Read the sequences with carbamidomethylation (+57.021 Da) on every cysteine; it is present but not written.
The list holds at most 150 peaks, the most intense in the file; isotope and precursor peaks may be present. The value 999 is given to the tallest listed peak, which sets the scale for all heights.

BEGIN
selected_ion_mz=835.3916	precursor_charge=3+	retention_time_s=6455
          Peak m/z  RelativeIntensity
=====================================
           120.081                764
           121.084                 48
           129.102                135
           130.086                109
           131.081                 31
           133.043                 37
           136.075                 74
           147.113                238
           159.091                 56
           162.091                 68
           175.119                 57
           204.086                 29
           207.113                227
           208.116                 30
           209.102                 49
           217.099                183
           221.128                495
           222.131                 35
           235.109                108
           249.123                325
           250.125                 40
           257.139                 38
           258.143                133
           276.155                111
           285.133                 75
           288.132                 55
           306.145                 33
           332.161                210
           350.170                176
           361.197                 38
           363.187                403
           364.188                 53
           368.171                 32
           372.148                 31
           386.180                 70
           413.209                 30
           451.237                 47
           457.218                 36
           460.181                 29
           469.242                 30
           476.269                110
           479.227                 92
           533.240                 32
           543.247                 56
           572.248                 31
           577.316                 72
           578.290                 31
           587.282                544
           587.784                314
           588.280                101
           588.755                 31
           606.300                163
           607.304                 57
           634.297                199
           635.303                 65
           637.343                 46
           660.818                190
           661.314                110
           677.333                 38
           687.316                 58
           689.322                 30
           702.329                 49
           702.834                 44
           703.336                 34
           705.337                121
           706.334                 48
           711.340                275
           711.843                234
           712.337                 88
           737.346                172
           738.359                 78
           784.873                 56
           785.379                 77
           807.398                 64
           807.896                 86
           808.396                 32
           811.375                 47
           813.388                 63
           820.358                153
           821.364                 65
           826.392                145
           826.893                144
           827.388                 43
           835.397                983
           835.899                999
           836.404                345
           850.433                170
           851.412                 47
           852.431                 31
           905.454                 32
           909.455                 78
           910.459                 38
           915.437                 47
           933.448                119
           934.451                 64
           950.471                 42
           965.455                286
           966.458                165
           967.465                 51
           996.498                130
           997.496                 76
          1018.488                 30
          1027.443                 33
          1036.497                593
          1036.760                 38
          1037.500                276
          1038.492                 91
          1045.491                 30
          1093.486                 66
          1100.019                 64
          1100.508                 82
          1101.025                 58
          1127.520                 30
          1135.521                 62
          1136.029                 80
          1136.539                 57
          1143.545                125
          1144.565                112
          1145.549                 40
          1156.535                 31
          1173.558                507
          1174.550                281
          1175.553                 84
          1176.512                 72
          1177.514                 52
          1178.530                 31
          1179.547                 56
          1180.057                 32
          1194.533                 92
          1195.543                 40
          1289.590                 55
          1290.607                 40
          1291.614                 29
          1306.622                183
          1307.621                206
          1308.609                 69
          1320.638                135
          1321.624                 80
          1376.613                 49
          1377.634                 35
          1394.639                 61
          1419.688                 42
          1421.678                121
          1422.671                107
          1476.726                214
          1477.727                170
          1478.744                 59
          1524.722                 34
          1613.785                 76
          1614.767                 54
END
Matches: {"FSAGNEADVHGIYFSGNTYLWR": "firm"}
PTMs: none
Calculated mass: 2503.1557 Da
Explained intensity: 26%
Backbone bonds with an ion: 13 of 21
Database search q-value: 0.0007
From protein: Ceruloplasmin (CP, P00450)
Species: Homo sapiens
Specificity: one end was not made by the enzyme
Residues whose order the peaks leave open: F1-S2, G4-V9, N17-T18, Y19-L20
Interpreted peaks: 120.081 F immonium, 121.084 F immonium 13C, 136.075 Y immonium, 159.091 W immonium, 175.119 y1, 207.113 a2, 208.116 a2 13C, 217.099 b2-H2O, 235.109 b2, 288.132 b3-H2O, 306.145 b3, 361.197 y2, 372.148 AGNE internal, 460.181 b5-NH3, 637.343 y4, 807.398 y13^2, 807.896 y13^2 13C, 808.396 y13^2 13C2, 835.397 parent^3, 852.431 y6, 905.454 y15-H2O^2, 909.455 y7, 910.459 y7 13C, 996.498 y8, 997.496 y8 13C, 1100.019 y19^2, 1135.521 y20^2, 1136.029 y20^2 13C, 1136.539 y20^2 13C2, 1143.545 y9, 1156.535 b21-H2O^2, 1289.590 y10-NH3, 1306.622 y10, 1307.621 y10 13C, 1419.688 y11, 1476.726 y12, 1477.727 y12 13C, 1613.785 y13

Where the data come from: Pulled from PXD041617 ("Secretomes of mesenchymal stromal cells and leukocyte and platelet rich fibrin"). Species: Homo sapiens. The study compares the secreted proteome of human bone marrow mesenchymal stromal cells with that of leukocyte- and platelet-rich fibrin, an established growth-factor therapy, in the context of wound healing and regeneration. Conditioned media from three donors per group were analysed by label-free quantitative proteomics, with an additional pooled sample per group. Conditioned media (48 h supplement-free culture or L-PRF), 3 kDa ultrafiltration, BCA assay, 10 µg protein trypsin digested; 0.5 µg peptides on Ultimate 3000 nano-LC with Orbitrap Exploris 480, label-free quantitation. Sample details: material: L-PRF conditioned medium; extract: conditioned medium, 3 kDa ultrafiltration. Proteolytic enzyme: trypsin. Fragmentation used: HCD.